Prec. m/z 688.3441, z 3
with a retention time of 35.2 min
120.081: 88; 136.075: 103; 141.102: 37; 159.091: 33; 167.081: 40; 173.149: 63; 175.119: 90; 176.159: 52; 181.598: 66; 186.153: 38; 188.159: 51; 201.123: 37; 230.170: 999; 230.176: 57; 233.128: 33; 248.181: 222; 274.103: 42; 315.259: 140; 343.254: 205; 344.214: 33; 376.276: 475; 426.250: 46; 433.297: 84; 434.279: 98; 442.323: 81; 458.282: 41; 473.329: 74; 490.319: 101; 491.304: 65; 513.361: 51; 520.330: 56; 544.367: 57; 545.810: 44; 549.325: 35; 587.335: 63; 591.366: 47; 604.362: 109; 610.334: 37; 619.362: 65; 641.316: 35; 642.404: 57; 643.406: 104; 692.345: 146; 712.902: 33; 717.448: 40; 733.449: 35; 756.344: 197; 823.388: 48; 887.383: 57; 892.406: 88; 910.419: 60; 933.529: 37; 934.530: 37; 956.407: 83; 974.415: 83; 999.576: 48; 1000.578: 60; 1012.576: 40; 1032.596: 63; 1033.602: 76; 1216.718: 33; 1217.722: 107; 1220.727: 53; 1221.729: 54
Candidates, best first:
- (+229.16)-M(+15.99)YTDMSVSADLNNK(+229.16) (99%)
Calculated mass: 2062.0117 Da
Cleavages seen: 8 of 13
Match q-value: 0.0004
Precursor neutral mass: 2062.010 Da
Order not fixed by the main ion series: M1-T3, V7-D10
Fragment matches: 136.075 -> imm Y, 230.170 -> whole tag, 274.103 -> internal SAD, 376.276 -> y1, 490.319 -> y2, 587.335 -> y3-NH3, 604.362 -> y3, 641.316 -> b3, 692.345 -> b4-CH4SO, 717.448 -> y4, 756.344 -> b4, 823.388 -> b5-CH4SO, 887.383 -> b5, 910.419 -> b6-CH4SO, 956.407 -> b6-H2O, 974.415 -> b6

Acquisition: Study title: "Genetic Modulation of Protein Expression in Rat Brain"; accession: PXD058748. Sample origin: Rattus norvegicus. The sample: material: whole brain. Digestion was done with trypsin. These are HCD spectra acquired on Orbitrap Fusion.